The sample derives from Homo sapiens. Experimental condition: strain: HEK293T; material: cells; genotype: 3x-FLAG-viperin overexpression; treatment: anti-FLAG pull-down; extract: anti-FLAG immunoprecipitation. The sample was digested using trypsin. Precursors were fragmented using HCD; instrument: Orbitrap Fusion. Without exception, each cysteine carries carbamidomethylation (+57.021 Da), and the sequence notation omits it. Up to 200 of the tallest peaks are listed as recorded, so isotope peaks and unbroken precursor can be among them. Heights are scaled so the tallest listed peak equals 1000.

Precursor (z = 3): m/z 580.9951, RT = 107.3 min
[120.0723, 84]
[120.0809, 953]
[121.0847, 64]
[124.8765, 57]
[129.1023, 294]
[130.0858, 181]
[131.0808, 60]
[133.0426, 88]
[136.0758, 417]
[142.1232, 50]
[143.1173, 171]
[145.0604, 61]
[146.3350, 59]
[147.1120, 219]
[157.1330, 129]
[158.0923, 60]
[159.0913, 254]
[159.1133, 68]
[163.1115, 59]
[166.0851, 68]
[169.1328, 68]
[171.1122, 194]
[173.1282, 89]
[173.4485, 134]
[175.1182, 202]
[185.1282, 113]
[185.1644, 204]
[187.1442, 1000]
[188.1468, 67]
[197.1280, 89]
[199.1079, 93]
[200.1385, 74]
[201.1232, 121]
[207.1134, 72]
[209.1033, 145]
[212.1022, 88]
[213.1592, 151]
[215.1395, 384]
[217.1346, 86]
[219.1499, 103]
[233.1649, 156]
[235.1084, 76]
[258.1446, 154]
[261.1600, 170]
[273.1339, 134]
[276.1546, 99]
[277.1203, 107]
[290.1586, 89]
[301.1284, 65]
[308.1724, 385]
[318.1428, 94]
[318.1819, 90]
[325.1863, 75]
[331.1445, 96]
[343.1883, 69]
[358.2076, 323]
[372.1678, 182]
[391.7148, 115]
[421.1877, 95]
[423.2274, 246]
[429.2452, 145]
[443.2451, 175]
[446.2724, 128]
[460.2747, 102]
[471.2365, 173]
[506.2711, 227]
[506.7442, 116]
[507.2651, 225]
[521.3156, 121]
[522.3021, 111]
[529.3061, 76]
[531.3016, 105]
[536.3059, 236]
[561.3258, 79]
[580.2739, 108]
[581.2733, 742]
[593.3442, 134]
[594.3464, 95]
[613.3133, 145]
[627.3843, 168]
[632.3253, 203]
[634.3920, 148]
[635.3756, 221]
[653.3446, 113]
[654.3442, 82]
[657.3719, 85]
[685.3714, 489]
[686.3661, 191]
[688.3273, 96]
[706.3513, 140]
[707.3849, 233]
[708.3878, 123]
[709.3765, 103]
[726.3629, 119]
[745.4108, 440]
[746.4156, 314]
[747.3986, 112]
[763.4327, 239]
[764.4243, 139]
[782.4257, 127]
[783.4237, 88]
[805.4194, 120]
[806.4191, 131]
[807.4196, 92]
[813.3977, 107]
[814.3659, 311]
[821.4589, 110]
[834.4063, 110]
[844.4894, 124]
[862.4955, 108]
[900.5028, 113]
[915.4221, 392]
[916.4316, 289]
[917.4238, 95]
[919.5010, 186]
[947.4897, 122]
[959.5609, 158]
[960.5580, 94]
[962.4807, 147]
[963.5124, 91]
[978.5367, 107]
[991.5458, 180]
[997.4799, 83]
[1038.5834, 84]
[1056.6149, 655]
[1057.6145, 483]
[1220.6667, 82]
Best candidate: TLVAHYPPVQVLFEK (0.99)
Modified residues: none | Monoisotopic mass: 1739.9610 Da | Mass error: +1.4 ppm | Cleavages seen: 11 of 14 | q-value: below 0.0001 | Protein: DNA mismatch repair protein Msh6 (MSH6, P52701) | Neutral mass: 1739.963 Da | Residues the ladder does not order: T1-L2, V3-H5
Peak labels: 147.1120 [y1], 276.1546 [y2], 423.2274 [y3], 536.3059 [y4], 635.3756 [y5], 763.4327 [y6], 862.4955 [y7], 959.5609 [y8], 1056.6149 [y9], 215.1395 [b2], 522.3021 [b5], 685.3714 [b6], 343.1883 [b6(2+)], 782.4257 [b7], 391.7148 [b7(2+)], 978.5367 [b9], 129.1023 [y1-H2O], 130.0858 [y1-NH3], 258.1446 [y2-H2O], 745.4108 [y6-H2O], 844.4894 [y7-H2O], 1038.5834 [y9-H2O], 197.1280 [b2-H2O], 764.4243 [b7-H2O], 187.1442 [a2], 657.3719 [a6], 308.1724 [int(VAH)], 325.1863 [int(PVQ)], 372.1678 [int(AHY)], 471.2365 [int(VAHY)], 634.3920 [int(PPVQVL)], 120.0809 [Imm-F], 136.0758 [Imm-Y], 121.0847 [Imm-F+i], 188.1468 [a2+i], 746.4156 [y6-H2O+i], 783.4237 [b7+i], 960.5580 [y8+i], 1057.6145 [y9+i]